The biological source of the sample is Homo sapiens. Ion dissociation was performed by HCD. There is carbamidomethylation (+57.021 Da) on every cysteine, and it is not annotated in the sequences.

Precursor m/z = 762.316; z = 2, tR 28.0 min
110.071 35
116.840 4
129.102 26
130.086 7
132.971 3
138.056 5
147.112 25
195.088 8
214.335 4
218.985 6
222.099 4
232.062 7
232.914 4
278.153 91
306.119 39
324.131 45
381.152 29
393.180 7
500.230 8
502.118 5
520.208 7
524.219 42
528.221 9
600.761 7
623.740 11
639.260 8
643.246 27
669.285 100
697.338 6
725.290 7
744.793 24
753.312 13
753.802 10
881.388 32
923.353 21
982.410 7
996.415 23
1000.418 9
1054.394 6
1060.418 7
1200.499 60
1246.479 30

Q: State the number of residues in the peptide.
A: Peptide length = 13 residues.

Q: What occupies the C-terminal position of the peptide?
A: K (lysine).

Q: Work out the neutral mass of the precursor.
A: 1522.617 Da, obtained as 2 × (m/z − 1.00728).

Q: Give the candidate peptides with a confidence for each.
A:
1. GEHGFDNKDMDMK - 0.99

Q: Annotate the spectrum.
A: imm(H) = 110.071; y1-H2O = 129.102; y1-NH3 = 130.086; y1 = 147.112; internal HG = 195.088; y2 = 278.153; b3-H2O = 306.119; b3 = 324.131; b4 = 381.152; y3 = 393.180; y4 = 524.219; b5 = 528.221; y10^2 = 600.761; b11^2 = 623.740; b6 = 643.246; y11^2 = 669.285; y12-NH3^2 = 725.290; prec-H2O^2 = 753.312; prec-NH3^2 = 753.802; y7 = 881.388; b9-H2O = 982.410; y8 = 996.415; b9 = 1000.418; y10 = 1200.499; b11 = 1246.479

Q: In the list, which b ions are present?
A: b3, b4, b5, b6, b9 and b11.